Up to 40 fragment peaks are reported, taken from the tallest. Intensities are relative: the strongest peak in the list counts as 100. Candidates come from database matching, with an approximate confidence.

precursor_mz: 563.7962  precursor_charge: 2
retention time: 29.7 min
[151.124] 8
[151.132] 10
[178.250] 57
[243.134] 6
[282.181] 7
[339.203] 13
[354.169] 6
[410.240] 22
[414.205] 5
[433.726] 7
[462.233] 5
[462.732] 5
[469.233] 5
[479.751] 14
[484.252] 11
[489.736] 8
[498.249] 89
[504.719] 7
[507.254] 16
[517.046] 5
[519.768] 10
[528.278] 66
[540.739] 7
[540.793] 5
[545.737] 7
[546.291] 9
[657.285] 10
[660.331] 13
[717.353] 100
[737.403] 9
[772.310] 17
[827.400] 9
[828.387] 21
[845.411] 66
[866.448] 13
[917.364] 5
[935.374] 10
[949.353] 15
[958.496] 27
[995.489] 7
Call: APIQGNREEL - 0.99
Molecular formula: C47H79N15O17; Monoisotopic mass: 1125.5778 Da; Precursor mass error: +0.0 ppm; Matched intensity: 71%; Bonds covered: 9 of 9; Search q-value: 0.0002; From protein: Splicing factor 3B subunit 2 (SF3B2, Q13435); Species: Homo sapiens; Precursor neutral mass: 1125.578 Da
Peak labels:
243.134 y(2)-H2O
282.181 b(3)
339.203 int. PIQ
410.240 b(4)
414.205 y(7)-H2O²⁺
433.726 b(8)²⁺
479.751 y(8)²⁺
489.736 b(9)-NH3²⁺
498.249 b(9)²⁺
519.768 y(9)-NH3²⁺
528.278 y(9)²⁺
546.291 y(4)
660.331 y(5)
717.353 y(6)
737.403 b(7)
827.400 y(7)-H2O
828.387 y(7)-NH3
845.411 y(7)
866.448 b(8)
958.496 y(8)
995.489 b(9)

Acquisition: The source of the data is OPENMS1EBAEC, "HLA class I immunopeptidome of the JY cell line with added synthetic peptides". Sample origin: Homo sapiens. HLA class I peptides from JY cells, spiked with synthetic peptides; DDA LC-MS/MS with precursor range 400-650 m/z. Sample conditions: strain: JY cell line. Take into account that no protease digestion was applied to these peptides. Precursor fragmentation: CID.